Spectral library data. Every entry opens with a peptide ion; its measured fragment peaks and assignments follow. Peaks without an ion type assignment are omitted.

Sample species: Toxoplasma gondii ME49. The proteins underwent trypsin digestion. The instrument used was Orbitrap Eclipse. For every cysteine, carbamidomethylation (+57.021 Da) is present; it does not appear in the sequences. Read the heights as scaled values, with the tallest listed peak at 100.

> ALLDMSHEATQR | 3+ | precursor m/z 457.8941
104.053: 12 immonium M
110.071: 33 immonium H
157.133: 94 a(2)
175.119: 32 y(1)
185.128: 38 b(2)
371.187: 61 y(6)^2
404.228: 15 y(3)
414.703: 29 y(7)^2
475.265: 46 y(4)
480.226: 20 y(8)^2
537.738: 43 y(9)^2
594.280: 45 y(10)^2
604.312: 100 y(5)
741.367: 44 y(6)
828.395: 59 y(7)
1074.475: 20 y(9)
Posterior probability: 0.99

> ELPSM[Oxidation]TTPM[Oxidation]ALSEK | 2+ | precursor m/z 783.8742
129.102: 4 y(1)-18
130.086: 3 y(1)-17
147.112: 6 y(1)
157.097: 5 int(PS-28)
185.092: 7 int(PS)
215.139: 15 a(2)
243.133: 4 b(2)
249.091: 4 int(M[Oxidation]T)
258.146: 3 y(2)-18
314.117: 13 int(PSM[Oxidation]-18)
332.128: 9 int(PSM[Oxidation])
363.188: 14 y(3)
433.173: 5 int(PSM[Oxidation]T)
476.272: 4 y(4)
534.224: 6 int(PSM[Oxidation]TT)
547.306: 5 y(5)
570.772: 4 y(10)^2
630.811: 49 y(12)-64^2
653.804: 18 y(12)-18^2
662.811: 100 y(12)^2
694.337: 4 y(6)
719.347: 4 y(13)^2
727.399: 23 y(7)-64
791.397: 60 y(7)
828.447: 8 y(8)-64
892.446: 21 y(8)
929.494: 13 y(9)-64
993.491: 28 y(9)
1076.524: 9 y(10)-64
1140.533: 11 y(10)
1163.568: 14 y(11)-64
1227.561: 17 y(11)
1260.618: 15 y(12)-64
1324.615: 12 y(12)
Posterior probability: 0.99

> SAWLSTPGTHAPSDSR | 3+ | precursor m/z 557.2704
110.071: 14 immonium H
131.081: 14 a(2)
155.082: 7 int(PG)
159.077: 10 b(2)
159.091: 92 immonium W
175.120: 13 y(1)
199.108: 11 int(TP)
209.104: 8 int(HA)
262.151: 60 y(2)
345.156: 15 b(3)
464.224: 12 y(9)^2
503.744: 14 y(10)-18^2
512.746: 100 y(10)^2
561.266: 43 y(5)
563.269: 12 y(11)^2
606.788: 25 y(12)^2
632.304: 29 y(6)
663.329: 18 y(13)^2
769.362: 15 y(7)
927.422: 9 y(9)
1024.485: 37 y(10)
1212.557: 9 y(12)
Posterior probability: 0.99

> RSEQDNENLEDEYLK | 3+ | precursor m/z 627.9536
129.101: 12 y(1)-18
130.086: 9 y(1)-17
136.075: 24 immonium Y
147.113: 22 y(1)
244.141: 24 b(2)
245.078: 14 int(ED)
260.197: 24 y(2)
373.184: 33 b(3)
423.262: 27 y(3)
430.181: 13 b(7)^2
501.242: 45 b(4)
543.743: 20 b(9)^2
552.306: 16 y(4)
616.271: 72 b(5)
667.332: 69 y(5)
713.286: 14 b(6)-17
730.316: 49 b(6)
778.362: 34 y(6)-18
796.374: 100 y(6)
831.364: 19 a(7)
859.357: 47 b(7)
909.459: 48 y(7)
956.377: 21 b(8)-17
973.401: 47 b(8)
1006.471: 22 y(8)-17
1023.496: 43 y(8)
Posterior probability: 0.99

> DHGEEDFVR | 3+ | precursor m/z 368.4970
84.044: 32 immonium E-18
88.039: 16 a(1)
102.055: 19 immonium E
110.071: 14 immonium H
112.087: 4 immonium R-17
120.081: 100 immonium F
158.092: 10 y(1)-17
175.119: 67 y(1)
211.132: 4 y(3)^2
225.099: 13 a(2)
235.083: 6 b(2)-18
253.093: 64 b(2)
257.161: 9 y(2)-17
274.187: 59 y(2)
292.104: 4 b(3)-18
310.115: 27 b(3)
324.131: 3 int(HGE)
411.163: 6 a(4)
421.149: 6 b(4)-18
421.256: 38 y(3)
439.158: 20 b(4)
518.270: 5 y(4)-18
536.283: 13 y(4)
568.198: 7 b(5)
665.212: 3 b(6)-18
683.229: 6 b(6)
Posterior probability: 0.99